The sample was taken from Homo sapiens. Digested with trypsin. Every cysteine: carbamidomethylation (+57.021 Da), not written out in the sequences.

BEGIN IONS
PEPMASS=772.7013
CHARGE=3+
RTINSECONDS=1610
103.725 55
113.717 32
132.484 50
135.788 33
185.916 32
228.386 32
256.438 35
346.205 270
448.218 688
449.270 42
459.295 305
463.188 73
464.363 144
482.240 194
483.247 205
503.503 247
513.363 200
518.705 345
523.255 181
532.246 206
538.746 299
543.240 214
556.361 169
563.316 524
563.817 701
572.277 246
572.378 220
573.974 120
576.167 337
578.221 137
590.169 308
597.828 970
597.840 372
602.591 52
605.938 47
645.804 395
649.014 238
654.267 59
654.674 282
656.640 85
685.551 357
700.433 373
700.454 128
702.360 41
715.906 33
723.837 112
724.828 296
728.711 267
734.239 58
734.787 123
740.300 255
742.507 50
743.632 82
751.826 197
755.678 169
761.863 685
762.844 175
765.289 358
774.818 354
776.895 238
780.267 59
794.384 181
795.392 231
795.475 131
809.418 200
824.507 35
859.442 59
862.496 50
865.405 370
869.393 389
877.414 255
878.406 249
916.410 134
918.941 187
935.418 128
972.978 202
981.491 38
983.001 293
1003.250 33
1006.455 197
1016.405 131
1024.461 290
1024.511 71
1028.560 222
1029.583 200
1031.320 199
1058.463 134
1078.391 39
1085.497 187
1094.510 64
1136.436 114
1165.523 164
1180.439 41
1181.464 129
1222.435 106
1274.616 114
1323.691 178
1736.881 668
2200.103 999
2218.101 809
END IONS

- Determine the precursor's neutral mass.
  Computed: 2315.082 Da. Method: (m/z − 1.00728) × 3.

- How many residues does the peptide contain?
  20 residues long.

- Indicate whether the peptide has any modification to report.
  Yes, it carries phosphorylation on S10.

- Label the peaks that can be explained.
  y3 +QAK: 346.205
y4 +I: 459.295
y5 +I: 572.378
y6 +Q: 700.433
y9 +QEA: 1028.560
y10^2 +P: 563.316
y13^2 +TES[Phospho]: 761.863
y15^2 +SQ: 869.393
y19^2: 1094.510
b4: 482.240
b7 +PSQ: 794.384
b9 +TE: 1024.461
y11-H2O: 1274.616
y11-H3PO4^2: 597.828
y12-H3PO4: 1323.691
y14-H3PO4^2: 776.895
y16-H3PO4: 1736.881
y18-H3PO4^2: 981.491
y19-H2O^2: 1085.497
b8-H2O: 877.414
b8-NH3: 878.406
b9-H2O: 1006.455
internal-PSQTE: 543.240
y10^2 isotope: 563.817

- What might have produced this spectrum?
  QQPQPSQTES[Phospho]PQEAQIIQAK [confident]

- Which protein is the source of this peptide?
  G1/S-specific cyclin-E2 (CCNE2, O96020), residues 12 to 31.

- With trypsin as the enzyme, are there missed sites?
  No missed sites.